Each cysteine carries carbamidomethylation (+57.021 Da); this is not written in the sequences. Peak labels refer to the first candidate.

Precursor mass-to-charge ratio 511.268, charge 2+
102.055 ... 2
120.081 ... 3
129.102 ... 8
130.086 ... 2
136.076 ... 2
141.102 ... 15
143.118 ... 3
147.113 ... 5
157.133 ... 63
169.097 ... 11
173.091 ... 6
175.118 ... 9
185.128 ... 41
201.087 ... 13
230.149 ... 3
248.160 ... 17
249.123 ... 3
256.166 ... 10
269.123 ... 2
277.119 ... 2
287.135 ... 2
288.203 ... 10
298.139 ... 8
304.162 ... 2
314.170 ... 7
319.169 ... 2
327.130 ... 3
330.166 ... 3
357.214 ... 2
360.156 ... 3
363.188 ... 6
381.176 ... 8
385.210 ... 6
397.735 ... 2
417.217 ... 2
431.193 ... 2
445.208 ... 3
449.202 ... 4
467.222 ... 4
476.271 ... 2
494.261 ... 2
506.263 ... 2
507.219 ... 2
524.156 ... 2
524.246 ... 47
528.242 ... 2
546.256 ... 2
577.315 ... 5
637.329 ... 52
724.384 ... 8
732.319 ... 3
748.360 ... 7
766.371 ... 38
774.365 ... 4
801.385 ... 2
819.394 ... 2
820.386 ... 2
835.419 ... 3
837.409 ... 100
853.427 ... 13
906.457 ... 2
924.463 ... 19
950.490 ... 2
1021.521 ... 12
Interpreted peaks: y1 175.12, y2 304.16, y3 467.22, y4 524.25, y5 637.33, y5(2+) 319.17, y6 766.37, y7 837.41, y8 950.49, b2 185.13, b3 256.17, b4 385.21, y2-NH3 287.14, y4-NH3 507.22, y6-H2O 748.36, y7-H2O 819.39, y7-NH3 820.39, a2 157.13, a4 357.21, internal AE-CO 173.09, internal AE 201.09, internal LAE 314.17, imm. E 102.06, imm. Y 136.08
First choice: ALAELGYER (confident)
Bond coverage: 8 of 8 | Measured neutral mass: 1020.521 Da

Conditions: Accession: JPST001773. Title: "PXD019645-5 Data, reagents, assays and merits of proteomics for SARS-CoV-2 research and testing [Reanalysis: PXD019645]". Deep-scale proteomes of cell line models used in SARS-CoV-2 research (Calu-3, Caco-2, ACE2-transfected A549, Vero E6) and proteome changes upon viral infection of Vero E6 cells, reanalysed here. The sample was digested using trypsin. Spectrometer: Orbitrap Fusion Lumos.